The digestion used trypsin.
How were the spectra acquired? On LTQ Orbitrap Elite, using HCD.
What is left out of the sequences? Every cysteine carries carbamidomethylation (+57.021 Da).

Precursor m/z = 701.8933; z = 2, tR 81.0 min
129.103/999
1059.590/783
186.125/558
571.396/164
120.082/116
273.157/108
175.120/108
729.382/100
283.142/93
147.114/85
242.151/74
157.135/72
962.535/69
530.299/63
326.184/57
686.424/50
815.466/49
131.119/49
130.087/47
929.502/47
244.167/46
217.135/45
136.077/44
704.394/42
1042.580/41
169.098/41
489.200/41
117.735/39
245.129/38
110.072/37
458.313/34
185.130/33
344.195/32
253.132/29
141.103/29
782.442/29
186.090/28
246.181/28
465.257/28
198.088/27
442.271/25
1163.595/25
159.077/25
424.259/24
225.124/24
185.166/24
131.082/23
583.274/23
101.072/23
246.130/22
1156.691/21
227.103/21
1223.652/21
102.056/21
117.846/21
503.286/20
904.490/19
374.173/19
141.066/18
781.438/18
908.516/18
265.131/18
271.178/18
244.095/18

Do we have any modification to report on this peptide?
No reportable modification.

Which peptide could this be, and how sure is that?
ASGKPFEDIGLIR, high

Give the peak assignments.
1059.590 [y9], 571.396 [y5], 120.082 [immonium F], 273.157 [internal-SGK], 175.120 [y1], 962.535 [y8], 530.299 [y9^2+], 326.184 [b4-18], 686.424 [y6], 815.466 [y7], 489.200 [internal-PFED], 458.313 [y4], 344.195 [b4], 198.088 [b3-18], 159.077 [b2], 131.082 [a2], 102.056 [immonium E], 374.173 [internal-PFE], 141.066 [b2-18], 271.178 [y2-17]